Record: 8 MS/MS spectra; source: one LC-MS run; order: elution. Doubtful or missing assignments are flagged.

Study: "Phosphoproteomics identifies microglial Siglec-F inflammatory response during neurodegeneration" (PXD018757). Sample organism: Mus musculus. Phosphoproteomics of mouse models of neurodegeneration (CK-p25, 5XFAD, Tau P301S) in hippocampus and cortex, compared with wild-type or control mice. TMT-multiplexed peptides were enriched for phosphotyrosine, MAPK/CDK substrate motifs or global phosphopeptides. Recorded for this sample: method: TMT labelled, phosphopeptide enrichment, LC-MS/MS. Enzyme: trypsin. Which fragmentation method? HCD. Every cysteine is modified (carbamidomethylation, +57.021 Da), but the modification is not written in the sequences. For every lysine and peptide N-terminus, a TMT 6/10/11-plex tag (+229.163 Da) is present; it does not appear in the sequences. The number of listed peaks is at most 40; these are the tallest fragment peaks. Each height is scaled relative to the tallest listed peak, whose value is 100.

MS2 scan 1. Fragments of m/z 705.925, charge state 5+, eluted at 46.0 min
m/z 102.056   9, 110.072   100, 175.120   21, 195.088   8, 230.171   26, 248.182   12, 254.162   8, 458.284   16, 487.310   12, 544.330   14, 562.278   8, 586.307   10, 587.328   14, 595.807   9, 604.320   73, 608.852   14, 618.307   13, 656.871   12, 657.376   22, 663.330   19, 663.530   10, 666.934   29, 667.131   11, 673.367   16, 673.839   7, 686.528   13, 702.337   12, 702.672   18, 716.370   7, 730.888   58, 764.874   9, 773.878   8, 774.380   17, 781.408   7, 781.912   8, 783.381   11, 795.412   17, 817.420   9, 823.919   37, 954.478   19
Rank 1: IDASKNEEDEGHS[Phospho]NSS[Phospho]PRHTEAAAAQR
Match confidence: 60%
Other possibilities: IDASKNEEDEGHSNS[Phospho]S[Phospho]PRHTEAAAAQR, probability 35%
Protein: Heterogeneous nuclear ribonucleoprotein D0 (Hnrnpd, Q60668)
Position in protein: 68-94
Precursor neutral mass: 3524.589 Da
Peak assignments, taking the likeliest candidate:
| m/z | ion |
|---|---|
| 110.072 | imm H |
| 604.320 | y11++ |
| 730.888 | b9++ |
| 823.919 | b11++ |
| 230.171 | tag ion |
| 175.120 | y1 |
| 954.478 | y9 |
| 795.412 | b10++ |
| 673.367 | b8++ |
| 458.284 | b2 |
| 544.330 | b6++ |
| 587.328 | y6 |
| 608.852 | b7++ |
| 487.310 | b5++ |
| 595.807 | y11-NH3++ |
| 102.056 | imm E |
| 817.420 | y8 |
| 195.088 | internal GH |
| 254.162 | internal PR |
| 716.370 | y7 |

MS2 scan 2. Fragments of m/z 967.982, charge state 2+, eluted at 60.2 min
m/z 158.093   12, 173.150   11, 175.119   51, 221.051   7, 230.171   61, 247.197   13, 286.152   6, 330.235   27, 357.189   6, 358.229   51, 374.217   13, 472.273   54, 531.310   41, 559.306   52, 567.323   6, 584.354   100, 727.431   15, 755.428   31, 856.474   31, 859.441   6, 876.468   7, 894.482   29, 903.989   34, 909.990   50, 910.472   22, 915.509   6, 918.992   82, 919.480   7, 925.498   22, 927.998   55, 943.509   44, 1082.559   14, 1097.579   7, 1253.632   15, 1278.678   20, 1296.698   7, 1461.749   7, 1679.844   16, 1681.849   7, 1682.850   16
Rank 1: QNSPVTSPGSS[Phospho]PLAQR
Match confidence: 90%
Other possibilities: QNSPVTSPGS[Phospho]SPLAQR, probability 10%
Explained intensity: 75%
Protein: E3 ubiquitin-protein ligase CBL-B (Cblb, Q3TTA7)
Position in protein: 474-489
Precursor neutral mass: 1933.949 Da
Peak assignments, taking the likeliest candidate:
| m/z | ion |
|---|---|
| 584.354 | y5 |
| 918.992 | precursor-H3PO4++ |
| 230.171 | tag ion |
| 472.273 | b2 |
| 559.306 | b3 |
| 175.119 | y1 |
| 358.229 | b1 |
| 943.509 | b7 |
| 531.310 | a3 |
| 755.428 | b5 |
| 856.474 | b6 |
| 894.482 | y9-H3PO4 |
| 330.235 | a1 |
| 925.498 | b7-H2O |
| 1278.678 | y13-H3PO4 |
| 727.431 | a5 |
| 1253.632 | b11-H3PO4 |
| 1082.559 | y11-H3PO4 |
| 374.217 | y3 |
| 158.093 | y1-NH3 |
| 1097.579 | b9 |
| 286.152 | y2-NH3 |
| 915.509 | a7 |
| 567.323 | y5-NH3 |
| 357.189 | y3-NH3 |

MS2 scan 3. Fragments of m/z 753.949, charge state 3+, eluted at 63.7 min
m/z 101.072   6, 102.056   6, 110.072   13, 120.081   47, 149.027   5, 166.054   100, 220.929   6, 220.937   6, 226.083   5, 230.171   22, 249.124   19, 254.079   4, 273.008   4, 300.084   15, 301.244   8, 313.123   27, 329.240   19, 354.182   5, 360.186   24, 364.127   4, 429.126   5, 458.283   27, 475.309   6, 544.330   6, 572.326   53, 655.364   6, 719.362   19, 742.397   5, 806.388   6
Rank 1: VENM[Oxidation]SS[Phospho]NQDGNDSDEFM[Oxidation]
Match confidence: 45%
Other possibilities: VENM[Oxidation]SSNQDGNDS[Phospho]DEFM[Oxidation], probability 35%; VENM[Oxidation]S[Phospho]SNQDGNDSDEFM[Oxidation], probability 5%
Protein: Coiled-coil domain-containing protein 25 (Ccdc25, Q78PG9)
Position in protein: 192-208
Precursor neutral mass: 2258.825 Da
Peak assignments, taking the likeliest candidate:
| m/z | ion |
|---|---|
| 166.054 | y1 |
| 572.326 | b3 |
| 120.081 | imm F |
| 313.123 | y2 |
| 458.283 | b2 |
| 230.171 | tag ion |
| 329.240 | b1 |
| 249.124 | y2-CH4SO |
| 719.362 | b4 |
| 301.244 | a1 |
| 544.330 | a3 |
| 806.388 | b5 |
| 102.056 | imm E |
| 101.072 | imm Q |
| 655.364 | b4-CH4SO |
| 742.397 | b5-CH4SO |

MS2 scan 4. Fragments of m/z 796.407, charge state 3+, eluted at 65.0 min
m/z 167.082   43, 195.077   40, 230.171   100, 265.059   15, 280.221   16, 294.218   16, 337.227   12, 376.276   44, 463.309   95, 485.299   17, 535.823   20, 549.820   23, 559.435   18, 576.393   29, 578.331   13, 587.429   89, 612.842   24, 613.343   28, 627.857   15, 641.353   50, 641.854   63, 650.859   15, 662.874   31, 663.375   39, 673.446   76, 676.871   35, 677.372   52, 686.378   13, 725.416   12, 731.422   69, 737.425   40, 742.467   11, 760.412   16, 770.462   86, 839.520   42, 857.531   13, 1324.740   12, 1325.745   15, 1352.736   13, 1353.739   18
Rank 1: KPGNNEGS[Phospho]GAPS[Phospho]PLSK
Match confidence: 99%
Explained intensity: 64%
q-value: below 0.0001
Protein: Clathrin coat assembly protein AP180 (Snap91, Q61548)
Position in protein: 289-304
Precursor neutral mass: 2386.199 Da
Peak assignments:
| m/z | ion |
|---|---|
| 230.171 | tag ion |
| 463.309 | y2 |
| 587.429 | b1 |
| 673.446 | y4 |
| 641.854 | b9-H3PO4++ M+1 |
| 677.372 | b10-H3PO4++ M+1 |
| 641.353 | b9-H3PO4++ |
| 376.276 | y1 |
| 839.520 | y6-H3PO4 |
| 676.871 | b10-H3PO4++ |
| 576.393 | y3 |
| 613.343 | b8-H3PO4++ M+1 |
| 612.842 | b8-H3PO4++ |
| 549.820 | b6++ |
| 1353.739 | b10-H3PO4 M+1 |
| 559.435 | a1 |
| 485.299 | b5++ |
| 294.218 | b1++ |
| 265.059 | internal PS[Phospho] |
| 578.331 | b7++ |
| 1352.736 | b10-H3PO4 |
| 337.227 | y4++ |
| 742.467 | y5-H3PO4 |

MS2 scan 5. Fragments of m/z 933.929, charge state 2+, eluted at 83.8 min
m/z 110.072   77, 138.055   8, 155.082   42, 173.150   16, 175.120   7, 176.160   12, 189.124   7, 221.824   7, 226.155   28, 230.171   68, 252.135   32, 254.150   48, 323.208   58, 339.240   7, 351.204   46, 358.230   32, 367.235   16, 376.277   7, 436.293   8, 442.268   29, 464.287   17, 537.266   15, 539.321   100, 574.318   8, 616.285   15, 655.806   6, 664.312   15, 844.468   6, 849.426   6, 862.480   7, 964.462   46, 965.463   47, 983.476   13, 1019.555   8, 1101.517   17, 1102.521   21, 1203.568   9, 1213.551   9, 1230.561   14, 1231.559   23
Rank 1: QFS[Phospho]TSSDHEPPGVLG
Match confidence: 65%
Other possibilities: QFSTS[Phospho]SDHEPPGVLG, probability 10%; QFST[Phospho]SSDHEPPGVLG, probability 10%; QFSTSS[Phospho]DHEPPGVLG, probability 10%
Protein: TBC1 domain family member 9B (Tbc1d9b, Q5SVR0)
Position in protein: 1249-1263
Precursor neutral mass: 1865.843 Da
Peak assignments, taking the likeliest candidate:
| m/z | ion |
|---|---|
| 539.321 | y6 |
| 110.072 | imm H |
| 230.171 | tag ion |
| 254.150 | internal PGV |
| 965.463 | b7-H3PO4 M+1 |
| 351.204 | internal PPGV |
| 964.462 | b7-H3PO4 |
| 358.230 | b1 |
| 252.135 | internal PPG |
| 442.268 | y5 |
| 1102.521 | b8-H3PO4 M+1 |
| 464.287 | internal PPGVL |
| 1101.517 | b8-H3PO4 |
| 367.235 | internal PGVL |
| 664.312 | b10-H3PO4++ |
| 1230.561 | b9-H3PO4 |
| 574.318 | b3-H3PO4 |
| 189.124 | y2 |
| 849.426 | b6-H3PO4 |

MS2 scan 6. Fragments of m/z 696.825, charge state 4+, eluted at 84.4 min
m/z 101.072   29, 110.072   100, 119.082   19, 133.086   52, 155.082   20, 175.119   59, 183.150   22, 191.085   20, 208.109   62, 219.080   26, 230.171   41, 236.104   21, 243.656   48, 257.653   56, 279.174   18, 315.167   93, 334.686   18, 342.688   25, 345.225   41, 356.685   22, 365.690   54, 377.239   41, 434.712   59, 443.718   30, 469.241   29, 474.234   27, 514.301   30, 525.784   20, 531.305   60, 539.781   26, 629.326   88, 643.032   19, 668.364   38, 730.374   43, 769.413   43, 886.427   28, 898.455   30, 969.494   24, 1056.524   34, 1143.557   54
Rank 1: FHDTSS[Phospho]PLM[Oxidation]ATQSSAETHWAVR
Match confidence: 80%
Other possibilities: FHDTS[Phospho]SPLM[Oxidation]ATQSSAETHWAVR, probability 20%
Protein: Epidermal growth factor receptor substrate 15-like 1 (Eps15l1, Q60902)
Position in protein: 103-124
Precursor neutral mass: 2783.271 Da
Peak assignments, taking the likeliest candidate:
| m/z | ion |
|---|---|
| 110.072 | imm H |
| 315.167 | b3++ |
| 629.326 | b3 |
| 531.305 | y4 |
| 175.119 | y1 |
| 257.653 | b2++ |
| 365.690 | b4++ |
| 1143.557 | y10 |
| 730.374 | b4 |
| 769.413 | y6 |
| 345.225 | y3 |
| 377.239 | b1 |
| 230.171 | tag ion |
| 668.364 | y5 |
| 1056.524 | y9 |
| 898.455 | y7 |
| 443.718 | b6-H3PO4++ |
| 514.301 | b2 |
| 101.072 | imm Q |
| 886.427 | b6-H3PO4 |
| 219.080 | internal M[Oxidation]A |
| 969.494 | y8 |
| 356.685 | b4-H2O++ |
| 191.085 | internal M[Oxidation]A-CO |
| 334.686 | y5++ |

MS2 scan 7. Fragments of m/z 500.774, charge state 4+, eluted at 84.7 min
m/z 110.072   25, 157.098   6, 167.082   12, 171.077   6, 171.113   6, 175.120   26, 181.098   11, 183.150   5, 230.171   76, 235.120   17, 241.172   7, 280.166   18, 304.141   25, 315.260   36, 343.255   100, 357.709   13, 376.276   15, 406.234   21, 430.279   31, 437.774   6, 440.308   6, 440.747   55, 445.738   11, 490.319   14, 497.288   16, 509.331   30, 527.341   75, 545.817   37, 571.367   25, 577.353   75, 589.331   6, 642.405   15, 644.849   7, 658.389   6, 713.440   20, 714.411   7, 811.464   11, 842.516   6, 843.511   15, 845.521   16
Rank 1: LPSPTSPLS[Phospho]PHSNK
Match confidence: 99%
Explained intensity: 69%
Protein: Protein piccolo (Pclo, Q9QYX7)
Position in protein: 2487-2500
Precursor neutral mass: 1999.067 Da
Peak assignments:
| m/z | ion |
|---|---|
| 343.255 | b1 |
| 230.171 | tag ion |
| 577.353 | y3 |
| 527.341 | b3 |
| 440.747 | y6-H3PO4++ |
| 545.817 | y8-H3PO4++ |
| 315.260 | a1 |
| 509.331 | b3-H2O |
| 110.072 | imm H |
| 406.234 | y5++ |
| 235.120 | internal PH |
| 497.288 | y7-H3PO4++ |
| 376.276 | y1 |
| 490.319 | y2 |
| 357.709 | y4++ |
| 811.464 | y5 |
| 714.411 | y4 |
| 589.331 | y9-H3PO4++ |
| 440.308 | b2 |

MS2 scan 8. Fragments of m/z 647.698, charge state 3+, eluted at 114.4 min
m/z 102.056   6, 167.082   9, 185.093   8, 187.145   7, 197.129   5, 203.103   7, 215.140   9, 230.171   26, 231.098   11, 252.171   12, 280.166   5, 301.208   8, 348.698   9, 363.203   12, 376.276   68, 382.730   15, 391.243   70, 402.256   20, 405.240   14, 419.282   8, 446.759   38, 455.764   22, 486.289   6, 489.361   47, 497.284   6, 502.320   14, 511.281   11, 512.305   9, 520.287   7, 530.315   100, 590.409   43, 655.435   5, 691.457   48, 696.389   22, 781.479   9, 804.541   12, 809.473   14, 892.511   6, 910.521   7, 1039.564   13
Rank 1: ATQPS[Phospho]LTELTTLK
Match confidence: 99%
Explained intensity: 66%
Protein: Disks large-associated protein 1 (Dlgap1, Q9D415)
Position in protein: 385-397
Precursor neutral mass: 1940.072 Da
Peak assignments:
| m/z | ion |
|---|---|
| 530.315 | b3 |
| 376.276 | y1 |
| 691.457 | y4 |
| 489.361 | y2 |
| 590.409 | y3 |
| 230.171 | tag ion |
| 696.389 | b5-H3PO4 |
| 402.256 | b2 |
| 809.473 | b6-H3PO4 |
| 502.320 | a3 |
| 1039.564 | b8-H3PO4 |
| 804.541 | y5 |
| 231.098 | internal TE |
| 215.140 | internal LT |
| 512.305 | b3-H2O |
| 185.093 | internal TT-H2O |
| 301.208 | b1 |
| 203.103 | internal TT |
| 910.521 | b7-H3PO4 |
| 187.145 | internal LT-CO |
| 102.056 | imm E |
| 197.129 | internal LT-H2O |